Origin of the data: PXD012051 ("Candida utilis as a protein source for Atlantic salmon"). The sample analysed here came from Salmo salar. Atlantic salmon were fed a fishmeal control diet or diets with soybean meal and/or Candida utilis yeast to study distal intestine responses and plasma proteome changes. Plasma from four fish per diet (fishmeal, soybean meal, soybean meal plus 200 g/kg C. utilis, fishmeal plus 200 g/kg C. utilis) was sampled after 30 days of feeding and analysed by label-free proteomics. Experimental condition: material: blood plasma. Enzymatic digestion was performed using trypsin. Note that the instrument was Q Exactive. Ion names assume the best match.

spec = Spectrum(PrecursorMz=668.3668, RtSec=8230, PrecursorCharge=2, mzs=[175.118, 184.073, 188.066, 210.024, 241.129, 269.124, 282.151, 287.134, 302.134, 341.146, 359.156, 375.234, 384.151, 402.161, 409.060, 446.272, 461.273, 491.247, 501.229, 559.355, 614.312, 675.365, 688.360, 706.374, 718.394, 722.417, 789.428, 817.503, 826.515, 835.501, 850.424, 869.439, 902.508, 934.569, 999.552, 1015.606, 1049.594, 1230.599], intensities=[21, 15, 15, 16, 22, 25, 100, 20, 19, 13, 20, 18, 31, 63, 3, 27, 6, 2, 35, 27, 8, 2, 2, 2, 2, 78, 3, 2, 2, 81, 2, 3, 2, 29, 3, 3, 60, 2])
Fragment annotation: 175.118 is y1, 375.234 is y3, 446.272 is y4, 559.355 is y5, 722.417 is y6, 835.501 is y7, 934.569 is y8, 1049.594 is y9, 188.066 is b2, 287.134 is b3, 402.161 is b4, 501.229 is b5, 614.312 is b6, 269.124 is b3-H2O, 384.151 is b4-H2O, 302.134 is int SVD, 461.273 is int LYLA, 491.247 is int DVLY
Possible peptides:
- (+43.01)-GSVDVLYLALSR (prob. 45%)
- (+43.01)-GSVDVIYLALSR (prob. 45%)
The sequence fits with Ile and with Leu.
Neutral mass: 1334.719 Da